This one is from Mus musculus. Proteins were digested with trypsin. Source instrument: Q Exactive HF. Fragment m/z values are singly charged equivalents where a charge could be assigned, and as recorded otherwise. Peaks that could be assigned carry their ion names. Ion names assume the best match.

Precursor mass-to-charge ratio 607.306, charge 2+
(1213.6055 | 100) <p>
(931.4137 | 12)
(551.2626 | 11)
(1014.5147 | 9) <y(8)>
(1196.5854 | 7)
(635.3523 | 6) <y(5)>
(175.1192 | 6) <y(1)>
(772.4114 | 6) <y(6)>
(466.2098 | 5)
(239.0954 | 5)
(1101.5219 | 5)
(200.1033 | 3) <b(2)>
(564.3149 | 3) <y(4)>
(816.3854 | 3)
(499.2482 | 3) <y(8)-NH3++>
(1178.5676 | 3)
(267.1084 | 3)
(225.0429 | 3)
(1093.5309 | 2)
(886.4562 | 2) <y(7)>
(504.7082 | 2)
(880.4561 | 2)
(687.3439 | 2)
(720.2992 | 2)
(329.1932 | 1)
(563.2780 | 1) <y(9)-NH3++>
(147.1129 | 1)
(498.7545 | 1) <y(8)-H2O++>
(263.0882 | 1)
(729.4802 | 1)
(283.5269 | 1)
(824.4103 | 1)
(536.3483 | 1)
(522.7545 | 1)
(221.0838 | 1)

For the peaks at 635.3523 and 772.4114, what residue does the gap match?
The step is 137.0591; histidine (H) has residue mass 137.0589 and matches it.

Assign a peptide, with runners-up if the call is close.
AQQNHAFLER (confident)

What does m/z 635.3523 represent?
The ion at m/z 635.3523 is y(5), corresponding to the last 5 residues (AFLER), charge 1+.